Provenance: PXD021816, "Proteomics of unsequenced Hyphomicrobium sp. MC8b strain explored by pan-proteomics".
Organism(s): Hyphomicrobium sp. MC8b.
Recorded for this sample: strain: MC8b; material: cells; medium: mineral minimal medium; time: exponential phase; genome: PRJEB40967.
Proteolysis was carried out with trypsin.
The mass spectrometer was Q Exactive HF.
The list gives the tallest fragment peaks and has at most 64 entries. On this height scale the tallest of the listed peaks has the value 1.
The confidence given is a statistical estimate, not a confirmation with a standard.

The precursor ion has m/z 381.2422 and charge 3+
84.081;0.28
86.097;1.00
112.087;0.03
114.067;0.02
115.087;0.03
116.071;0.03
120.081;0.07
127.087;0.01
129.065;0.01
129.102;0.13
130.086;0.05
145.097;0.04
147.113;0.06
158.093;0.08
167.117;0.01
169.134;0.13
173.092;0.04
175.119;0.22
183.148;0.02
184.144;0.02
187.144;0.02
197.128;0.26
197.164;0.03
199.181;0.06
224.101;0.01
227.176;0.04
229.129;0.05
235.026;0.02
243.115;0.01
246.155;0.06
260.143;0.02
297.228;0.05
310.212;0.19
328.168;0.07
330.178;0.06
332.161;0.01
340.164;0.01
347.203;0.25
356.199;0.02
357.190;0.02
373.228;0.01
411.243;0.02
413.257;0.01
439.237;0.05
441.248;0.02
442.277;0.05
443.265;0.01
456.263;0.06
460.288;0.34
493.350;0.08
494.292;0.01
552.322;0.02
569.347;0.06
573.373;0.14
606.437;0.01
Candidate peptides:
1. KMPVIILTAR [low]
2. KMPVILLTAR [low]
The sequence fits with Ile and with Leu.
Precursor neutral mass: 1140.705 Da
Peak assignments, assuming the first:
84.081;0.28 immonium K-NH3
86.097;1.00 immonium L/I
112.087;0.03 immonium R-NH3
114.067;0.02 ?
115.087;0.03 ?
116.071;0.03 ?
120.081;0.07 ?
127.087;0.01 ?
129.065;0.01 ?
129.102;0.13 ?
130.086;0.05 ?
145.097;0.04 int(TA-CO)
147.113;0.06 ?
158.093;0.08 y1-NH3
167.117;0.01 ?
169.134;0.13 int(PV-CO)
173.092;0.04 int(TA)
175.119;0.22 y1
183.148;0.02 ?
184.144;0.02 ?
187.144;0.02 ?
197.128;0.26 int(PV)
197.164;0.03 ?
199.181;0.06 int(II-CO)
224.101;0.01 ?
227.176;0.04 int(II)
229.129;0.05 y2-NH3
235.026;0.02 ?
243.115;0.01 b2-NH3
246.155;0.06 y2
260.143;0.02 b2
297.228;0.05 ?
310.212;0.19 int(PVI)
328.168;0.07 int(MPV)
330.178;0.06 y3-NH3
332.161;0.01 ?
340.164;0.01 b3-NH3
347.203;0.25 y3
356.199;0.02 ?
357.190;0.02 b3
373.228;0.01 ?
411.243;0.02 ?
413.257;0.01 ?
439.237;0.05 b4-NH3
441.248;0.02 ?
442.277;0.05 y4-H2O
443.265;0.01 y4-NH3
456.263;0.06 b4
460.288;0.34 y4
493.350;0.08 ?
494.292;0.01 ?
552.322;0.02 b5-NH3
569.347;0.06 b5
573.373;0.14 y5
606.437;0.01 ?